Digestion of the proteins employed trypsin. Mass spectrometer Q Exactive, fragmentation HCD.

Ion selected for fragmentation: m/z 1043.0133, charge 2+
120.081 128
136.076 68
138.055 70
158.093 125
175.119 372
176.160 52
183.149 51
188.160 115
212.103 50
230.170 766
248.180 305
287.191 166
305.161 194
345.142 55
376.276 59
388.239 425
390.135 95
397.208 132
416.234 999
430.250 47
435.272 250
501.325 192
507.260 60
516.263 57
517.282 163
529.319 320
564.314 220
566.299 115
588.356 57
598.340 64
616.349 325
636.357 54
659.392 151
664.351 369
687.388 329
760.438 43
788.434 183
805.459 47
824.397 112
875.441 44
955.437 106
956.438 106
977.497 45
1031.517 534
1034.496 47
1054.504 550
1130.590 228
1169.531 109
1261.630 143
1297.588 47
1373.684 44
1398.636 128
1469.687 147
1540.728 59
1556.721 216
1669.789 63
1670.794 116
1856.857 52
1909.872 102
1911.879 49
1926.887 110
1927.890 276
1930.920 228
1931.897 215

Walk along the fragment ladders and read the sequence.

From precursor m/z 1043.0133 and charge 2+, the neutral mass comes to 2084.012 Da.

The y series is read from the C-terminus and starts from water plus a proton (19.018):
y1 175.119: +156.101 = R
y3 435.272: +260.153 = tentatively F + L/I, order unknown
y4 564.314: +129.042 = E
y6 824.397: +260.083 = tentatively E + M, order unknown
y7 955.437: +131.040 = M
y8 1054.504: +99.067 = V
y9 1169.531: +115.027 = D
y10 1297.588: +128.057 = Q
y11 1398.636: +101.048 = T
y12 1469.687: +71.051 = A
y13 1556.721: +87.034 = S
y14 1669.789: +113.068 = L/I
Beyond the last y ion, up to the whole peptide (MH+): 415.23 = tentatively W, or A + D, or E + G, after taking off the terminal +229.16, order unknown

b series | from N-terminus | start H+ (1.007):
b1 287.191: +286.184 = G with the terminal +229.16
b2 416.234: +129.043 = E
b3 529.319: +113.085 = L/I
b4 616.349: +87.030 = S
b5 687.388: +71.039 = A
b6 788.434: +101.046 = T
b8 1031.517: +243.083 = tentatively D + Q, or E + N, or G + W, order unknown
b9 1130.590: +99.073 = V
b10 1261.630: +131.040 = M

Putting the steps together: [TMT6plex]-GELSATQDVM(260.083 Da)E(260.153 Da)R. This is not a full sequence. Any L could be I.

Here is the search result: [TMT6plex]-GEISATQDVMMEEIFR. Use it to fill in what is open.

260.083: ME, 260.083 by calculation
260.153: IF, 260.152 by calculation
Calculated mass 2084.012 Da; observed 2084.012 Da.

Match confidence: 99%
Fragment ions: 120.081 (immonium F), 158.093 (y1-NH3), 175.119 (y1), 230.170 (whole tag), 287.191 (b1), 305.161 (y2-NH3), 345.142 (TQD internal), 388.239 (a2), 390.135 (MEE internal), 416.234 (b2), 435.272 (y3), 501.325 (a3), 529.319 (b3), 564.314 (y4), 588.356 (a4), 598.340 (b4-H2O), 616.349 (b4), 659.392 (a5), 687.388 (b5), 760.438 (a6), 788.434 (b6), 824.397 (y6), 955.437 (y7), 956.438 (y7 iso1), 1031.517 (b8), 1034.496 (prec-NH3^2), 1054.504 (y8), 1130.590 (b9), 1169.531 (y9), 1261.630 (b10), 1297.588 (y10), 1398.636 (y11), 1469.687 (y12), 1556.721 (y13), 1669.789 (y14), 1670.794 (y14 iso1)